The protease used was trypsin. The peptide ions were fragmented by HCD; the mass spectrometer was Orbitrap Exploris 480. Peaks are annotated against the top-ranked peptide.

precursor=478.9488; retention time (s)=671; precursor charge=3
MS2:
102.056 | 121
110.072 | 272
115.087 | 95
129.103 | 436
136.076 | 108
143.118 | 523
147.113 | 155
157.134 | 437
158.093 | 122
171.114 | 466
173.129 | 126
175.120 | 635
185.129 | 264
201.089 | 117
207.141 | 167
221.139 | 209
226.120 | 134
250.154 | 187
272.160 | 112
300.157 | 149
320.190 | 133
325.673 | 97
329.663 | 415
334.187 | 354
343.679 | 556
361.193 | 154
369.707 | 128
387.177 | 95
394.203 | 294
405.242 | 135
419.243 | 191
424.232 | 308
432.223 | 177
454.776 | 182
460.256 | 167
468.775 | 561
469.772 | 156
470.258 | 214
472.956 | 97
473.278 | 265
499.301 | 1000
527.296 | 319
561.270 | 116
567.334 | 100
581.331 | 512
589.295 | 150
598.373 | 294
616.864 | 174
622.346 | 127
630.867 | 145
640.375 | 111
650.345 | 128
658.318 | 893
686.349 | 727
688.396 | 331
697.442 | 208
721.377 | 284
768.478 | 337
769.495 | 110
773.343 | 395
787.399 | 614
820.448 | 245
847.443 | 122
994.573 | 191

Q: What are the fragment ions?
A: 175.120 -> y1, 499.301 -> y4, 250.154 -> y4++, 598.373 -> y5, 697.442 -> y6, 768.478 -> y7, 994.573 -> y9, 221.139 -> b3++, 334.187 -> b5++, 369.707 -> b6++, 419.243 -> b7++, 468.775 -> b8++, 581.331 -> b10++, 630.867 -> b11++, 158.093 -> y1-NH3, 650.345 -> b5-NH3, 325.673 -> b5-NH3++, 721.377 -> b6-NH3, 361.193 -> b6-NH3++, 820.448 -> b7-NH3, 622.346 -> b11-NH3++, 473.278 -> precursor-NH3+++, 300.157 -> internal EAV, 102.056 -> imm E

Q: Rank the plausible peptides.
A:
1) RRQPEAVVPQVR 99%

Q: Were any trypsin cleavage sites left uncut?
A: Missed sites: 2, after R1 and R2.